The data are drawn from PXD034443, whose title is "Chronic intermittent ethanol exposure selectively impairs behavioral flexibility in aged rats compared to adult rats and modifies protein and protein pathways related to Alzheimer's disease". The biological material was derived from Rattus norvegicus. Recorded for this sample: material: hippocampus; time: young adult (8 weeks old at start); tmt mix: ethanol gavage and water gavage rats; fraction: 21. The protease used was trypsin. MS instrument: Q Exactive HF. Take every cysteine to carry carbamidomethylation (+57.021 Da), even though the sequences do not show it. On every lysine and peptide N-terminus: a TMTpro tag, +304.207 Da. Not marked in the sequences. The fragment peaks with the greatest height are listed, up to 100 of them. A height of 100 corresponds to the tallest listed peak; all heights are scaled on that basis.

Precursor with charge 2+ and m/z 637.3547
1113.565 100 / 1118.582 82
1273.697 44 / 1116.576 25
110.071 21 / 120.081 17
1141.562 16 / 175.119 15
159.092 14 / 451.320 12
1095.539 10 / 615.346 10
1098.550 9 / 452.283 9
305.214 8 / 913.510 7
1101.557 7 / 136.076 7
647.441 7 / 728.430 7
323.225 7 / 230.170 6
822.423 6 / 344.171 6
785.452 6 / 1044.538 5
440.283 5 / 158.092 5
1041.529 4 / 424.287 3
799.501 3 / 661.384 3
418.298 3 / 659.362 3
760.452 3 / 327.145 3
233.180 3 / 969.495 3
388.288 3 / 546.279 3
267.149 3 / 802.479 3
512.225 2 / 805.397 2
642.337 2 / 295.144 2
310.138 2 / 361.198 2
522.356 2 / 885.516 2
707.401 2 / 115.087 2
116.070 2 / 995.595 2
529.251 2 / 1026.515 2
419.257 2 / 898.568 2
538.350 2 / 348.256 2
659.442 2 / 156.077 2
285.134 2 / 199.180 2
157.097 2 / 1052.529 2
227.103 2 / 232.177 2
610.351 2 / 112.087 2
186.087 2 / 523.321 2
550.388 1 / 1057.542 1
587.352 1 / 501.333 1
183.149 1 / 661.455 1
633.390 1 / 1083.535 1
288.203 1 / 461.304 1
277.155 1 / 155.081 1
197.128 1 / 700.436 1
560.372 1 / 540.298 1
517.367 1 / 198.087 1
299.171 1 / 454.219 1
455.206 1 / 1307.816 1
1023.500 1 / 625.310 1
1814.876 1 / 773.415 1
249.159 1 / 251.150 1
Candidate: FYLGQWR (very strong)
Mods: only the fixed ones
Backbone bonds with an ion: 6 of 6
Protein: TM2 domain-containing protein 3 (Tm2d3, A6JBN3)
Position in protein: 218-224
Species: Rattus norvegicus
Residues the ladder does not order: none
Fragment matches:
112.09,Imm-R-NH3
120.08,Imm-F
136.08,Imm-Y
158.09,y1-NH3
159.09,Imm-W
175.12,y1
299.17,int LGQ
305.21,cleaved tag
344.17,y2-NH3
361.20,y2
424.29,a1
452.28,b1
529.25,y4-NH3
546.28,y4
587.35,a2
615.35,b2
642.34,y5-NH3
659.36,y5
700.44,a3
728.43,b3
785.45,b4
805.40,y6-NH3
822.42,y6
885.52,a5
913.51,b5
1273.70,precursor